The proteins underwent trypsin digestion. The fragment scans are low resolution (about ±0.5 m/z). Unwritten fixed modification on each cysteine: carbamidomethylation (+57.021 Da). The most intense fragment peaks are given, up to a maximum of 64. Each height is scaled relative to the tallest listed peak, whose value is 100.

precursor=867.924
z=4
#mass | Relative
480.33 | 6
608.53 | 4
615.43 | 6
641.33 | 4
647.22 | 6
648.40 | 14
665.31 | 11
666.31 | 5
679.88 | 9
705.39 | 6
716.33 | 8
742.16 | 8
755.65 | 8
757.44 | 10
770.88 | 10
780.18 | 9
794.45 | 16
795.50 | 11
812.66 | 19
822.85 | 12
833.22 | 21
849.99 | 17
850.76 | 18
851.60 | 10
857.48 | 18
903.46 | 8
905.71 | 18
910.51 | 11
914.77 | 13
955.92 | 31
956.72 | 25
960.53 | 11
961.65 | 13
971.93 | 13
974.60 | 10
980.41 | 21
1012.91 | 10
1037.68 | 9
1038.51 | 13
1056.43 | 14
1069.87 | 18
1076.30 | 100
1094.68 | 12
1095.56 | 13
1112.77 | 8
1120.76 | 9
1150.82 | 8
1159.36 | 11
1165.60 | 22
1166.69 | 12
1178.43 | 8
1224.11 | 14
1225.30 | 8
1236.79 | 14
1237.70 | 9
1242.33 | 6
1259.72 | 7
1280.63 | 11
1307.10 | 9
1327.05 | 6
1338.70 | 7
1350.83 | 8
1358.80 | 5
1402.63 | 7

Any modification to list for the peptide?
Negative.

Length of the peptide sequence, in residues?
Number of residues: 29.

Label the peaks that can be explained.
910.51 = y7, 641.33 = y10(2+), 705.39 = y11(2+), 812.66 = y13(2+), 905.71 = y15(2+), 955.92 = y16(2+), 1012.91 = y17(2+), 1056.43 = y18(2+), 1120.76 = y19(2+), 1178.43 = y20(2+), 1242.33 = y21(2+), 857.48 = b7, 615.43 = b10(2+), 1358.80 = b11, 679.88 = b11(2+), 980.41 = b17(2+), 1094.68 = b19(2+), 1159.36 = b20(2+), 1224.11 = b21(2+), 1280.63 = b22(2+), 1402.63 = b24(2+), 1037.68 = b26(3+), 1076.30 = b27(3+)

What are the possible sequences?
1. TPFRELIEQDESITSVLTKEELDECFDPK [99%]

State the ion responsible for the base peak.
What appears at m/z 1076.30 is b27(3+), namely the first 27 residues (TPFRELIEQDESITSVLTKEELDECFD), charge 3+.

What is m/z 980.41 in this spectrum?
The m/z 980.41 peak is b17(2+), meaning the first 17 residues (TPFRELIEQDESITSVL), charge 2+.

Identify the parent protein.
Adenylosuccinate lyase (purB, Q99SX9), residues 387 to 415.

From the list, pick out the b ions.
b7, b10, b11, b17, b19, b20, b21, b22, b24, b26 and b27.